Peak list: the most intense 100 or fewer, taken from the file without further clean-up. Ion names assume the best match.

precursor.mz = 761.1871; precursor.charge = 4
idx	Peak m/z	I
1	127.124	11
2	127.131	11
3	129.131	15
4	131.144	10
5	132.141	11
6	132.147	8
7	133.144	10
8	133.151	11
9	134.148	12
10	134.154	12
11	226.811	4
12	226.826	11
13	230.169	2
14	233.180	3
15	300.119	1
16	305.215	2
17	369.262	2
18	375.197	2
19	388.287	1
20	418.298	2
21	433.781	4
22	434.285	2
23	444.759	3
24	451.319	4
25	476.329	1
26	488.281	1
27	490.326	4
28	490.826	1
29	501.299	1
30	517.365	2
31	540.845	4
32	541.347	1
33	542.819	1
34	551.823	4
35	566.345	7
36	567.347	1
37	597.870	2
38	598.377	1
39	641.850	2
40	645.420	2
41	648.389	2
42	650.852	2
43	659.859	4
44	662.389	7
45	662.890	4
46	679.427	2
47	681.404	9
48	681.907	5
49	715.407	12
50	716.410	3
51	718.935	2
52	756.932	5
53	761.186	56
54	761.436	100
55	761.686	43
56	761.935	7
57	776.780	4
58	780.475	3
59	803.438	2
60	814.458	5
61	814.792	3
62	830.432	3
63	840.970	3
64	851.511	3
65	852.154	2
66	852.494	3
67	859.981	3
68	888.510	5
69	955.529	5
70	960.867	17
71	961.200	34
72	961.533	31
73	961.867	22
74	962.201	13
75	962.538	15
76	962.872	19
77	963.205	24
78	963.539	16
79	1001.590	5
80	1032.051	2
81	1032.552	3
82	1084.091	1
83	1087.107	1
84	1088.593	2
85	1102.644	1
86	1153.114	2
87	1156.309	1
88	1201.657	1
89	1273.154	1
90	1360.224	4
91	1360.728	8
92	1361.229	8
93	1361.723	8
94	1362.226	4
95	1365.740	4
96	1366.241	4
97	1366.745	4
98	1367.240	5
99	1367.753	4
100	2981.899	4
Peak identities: y(3) (375.197); y(4) (488.281); y(6) (715.407); y(7) (830.432); y(9)++ (681.404); y(11)++ (803.438); y(12)++ (859.981); y(15)++ (1032.051); y(16)++ (1088.593); y(17)++ (1153.114); b(1)++ (369.262); b(2)++ (433.781); b(3)++ (490.326); b(4)++ (540.845); b(5)++ (597.870); b(6)++ (662.389); b(7)++ (718.935); b(9)++ (840.970); b(13)+++ (814.458); b(14)+++ (852.154); precursor-NH3++++ (756.932); precursor++++ (761.186); intact tag (305.215); reporter ion (127.124); reporter ion (127.131); reporter ion (129.131); reporter ion (131.144); reporter ion (132.141); reporter ion (132.147); reporter ion (133.144); reporter ion (133.151); reporter ion (134.148); reporter ion (134.154); b(2)++ isotope (434.285); b(3)++ isotope (490.826); b(4)++ isotope (541.347); b(5)++ isotope (598.377); b(6)++ isotope (662.890); y(9)++ isotope (681.907); y(6) isotope (716.410); precursor++++ isotope (761.436); precursor++++ 2nd isotope (761.686); precursor++++ 3rd isotope (761.935); b(13)+++ isotope (814.792); b(14)+++ isotope (852.494); y(15)++ isotope (1032.552)
Suggested sequence: (+304.21)-K(+304.21)EITNEIEDK(+304.21)VDNILAER
Certainty: 99%
Elemental formula: C114[13C]21H228N28[15N]6O43
Precursor error: -1.1 ppm
Protein: Prepilin-type N-terminal cleavage/methylation domain-containing protein (Bd2724, Q6MJP6)
Protein positions: 40-57
Organism: Bdellovibrio bacteriovorus

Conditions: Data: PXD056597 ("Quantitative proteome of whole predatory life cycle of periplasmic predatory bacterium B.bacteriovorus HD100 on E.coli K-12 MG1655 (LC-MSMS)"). Sampled organism(s): Bdellovibrio bacteriovorus HD100. Sample conditions: strain: HD100 and K-12 MG1655; material: cell pellet; genotype: wild type; medium: Ca/HEPES buffer. Protein cleavage by trypsin. The mass spectrometer was Orbitrap Fusion Lumos.